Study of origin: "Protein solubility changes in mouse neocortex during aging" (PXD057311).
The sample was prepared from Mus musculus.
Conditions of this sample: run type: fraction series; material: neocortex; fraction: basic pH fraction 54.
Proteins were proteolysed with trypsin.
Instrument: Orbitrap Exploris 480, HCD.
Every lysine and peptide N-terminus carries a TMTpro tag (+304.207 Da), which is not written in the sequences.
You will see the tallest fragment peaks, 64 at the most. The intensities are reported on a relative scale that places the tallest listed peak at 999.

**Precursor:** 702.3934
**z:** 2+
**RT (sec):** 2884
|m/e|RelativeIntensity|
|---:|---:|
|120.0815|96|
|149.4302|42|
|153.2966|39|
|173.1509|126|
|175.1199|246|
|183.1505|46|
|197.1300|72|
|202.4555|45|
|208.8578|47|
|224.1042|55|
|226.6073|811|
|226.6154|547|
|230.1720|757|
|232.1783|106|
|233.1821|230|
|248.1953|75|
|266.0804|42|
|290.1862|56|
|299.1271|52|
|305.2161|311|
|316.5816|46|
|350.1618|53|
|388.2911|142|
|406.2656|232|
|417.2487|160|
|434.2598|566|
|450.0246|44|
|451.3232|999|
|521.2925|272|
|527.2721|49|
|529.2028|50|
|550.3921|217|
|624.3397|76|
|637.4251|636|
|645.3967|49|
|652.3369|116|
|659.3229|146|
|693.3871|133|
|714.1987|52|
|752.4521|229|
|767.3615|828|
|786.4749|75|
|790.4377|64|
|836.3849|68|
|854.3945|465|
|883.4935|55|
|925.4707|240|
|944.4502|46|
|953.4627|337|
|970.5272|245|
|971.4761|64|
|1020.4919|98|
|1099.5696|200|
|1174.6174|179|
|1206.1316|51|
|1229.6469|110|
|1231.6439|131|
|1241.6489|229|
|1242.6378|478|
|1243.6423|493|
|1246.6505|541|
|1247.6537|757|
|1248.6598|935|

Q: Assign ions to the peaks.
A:
- cleaved tag, 305.2161
- a1, 406.2656
- b1, 434.2598
- y1, 451.3232
- b2, 521.2925
- y2, 550.3921
- a3, 624.3397
- y3, 637.4251
- b3, 652.3369
- prec-H2O++, 693.3871
- y4, 752.4521
- b4, 767.3615
- b5-H2O, 836.3849
- b5, 854.3945
- y5, 883.4935
- a6, 925.4707
- b6, 953.4627
- y6, 970.5272

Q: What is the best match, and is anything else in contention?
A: ESMDSVK
Assignment confidence: secure

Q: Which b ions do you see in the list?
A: b1, b2, b3, b4, b5 and b6.

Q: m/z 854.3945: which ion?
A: m/z 854.3945: b5, the first 5 residues (ESMDS), charge 1+.